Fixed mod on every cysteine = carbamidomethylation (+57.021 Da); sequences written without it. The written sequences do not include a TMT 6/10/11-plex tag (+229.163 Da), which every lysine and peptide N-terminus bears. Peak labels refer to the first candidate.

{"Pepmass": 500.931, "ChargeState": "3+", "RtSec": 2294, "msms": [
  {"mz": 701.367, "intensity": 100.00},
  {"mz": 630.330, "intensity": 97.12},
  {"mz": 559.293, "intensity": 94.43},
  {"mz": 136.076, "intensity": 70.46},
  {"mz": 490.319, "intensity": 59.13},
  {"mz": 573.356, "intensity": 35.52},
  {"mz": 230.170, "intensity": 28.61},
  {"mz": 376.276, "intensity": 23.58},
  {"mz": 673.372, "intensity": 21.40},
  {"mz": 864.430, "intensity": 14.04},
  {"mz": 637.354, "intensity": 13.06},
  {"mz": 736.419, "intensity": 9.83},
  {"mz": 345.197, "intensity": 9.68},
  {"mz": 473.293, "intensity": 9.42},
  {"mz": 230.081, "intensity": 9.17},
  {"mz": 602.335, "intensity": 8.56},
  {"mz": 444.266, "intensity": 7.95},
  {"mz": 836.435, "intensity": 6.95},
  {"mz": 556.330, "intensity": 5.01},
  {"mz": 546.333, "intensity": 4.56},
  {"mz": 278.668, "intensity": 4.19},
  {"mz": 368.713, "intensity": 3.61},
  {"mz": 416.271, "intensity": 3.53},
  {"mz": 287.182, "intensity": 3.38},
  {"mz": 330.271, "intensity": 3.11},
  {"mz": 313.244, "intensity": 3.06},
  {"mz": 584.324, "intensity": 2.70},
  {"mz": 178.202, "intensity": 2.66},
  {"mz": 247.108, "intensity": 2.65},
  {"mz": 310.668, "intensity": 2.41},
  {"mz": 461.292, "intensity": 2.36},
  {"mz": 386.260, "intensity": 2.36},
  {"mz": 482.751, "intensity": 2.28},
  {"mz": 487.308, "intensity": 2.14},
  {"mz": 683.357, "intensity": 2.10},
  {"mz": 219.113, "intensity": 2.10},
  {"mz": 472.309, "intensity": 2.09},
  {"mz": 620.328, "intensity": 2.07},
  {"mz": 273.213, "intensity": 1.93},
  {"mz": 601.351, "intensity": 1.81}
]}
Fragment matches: 376.28 y1, 490.32 y2, 637.35 y3, 345.20 b1, 444.27 b2, 559.29 b3, 630.33 b4, 701.37 b5, 864.43 b6, 472.31 y2-H2O, 473.29 y2-NH3, 573.36 y3-CH4SO, 620.33 y3-NH3, 310.67 y3-NH3++, 736.42 y4-CH4SO, 683.36 b5-H2O, 416.27 a2, 602.34 a4, 673.37 a5, 836.44 a6, 136.08 imm(Y), 230.17 tag ion
Peptide: DVDAAYM(ox)NK (0.99)
Mods: oxidation on M7; Matched intensity: 91%; Backbone bonds with an ion: 8 of 8; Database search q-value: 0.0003; Neutral mass: 1499.771 Da

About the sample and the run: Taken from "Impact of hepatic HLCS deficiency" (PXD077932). Sample species: Mus musculus. Experimental condition: run type: fraction series; material: liver; genotype: Hlcs floxed; time: 24 h fasted; tmt mix: eGFP-injected control and iCre-injected Hlcs liver knockout; fraction: 17. The proteins were cleaved with trypsin. The fragmentation method was HCD, and the measurements were made on Orbitrap Fusion Lumos.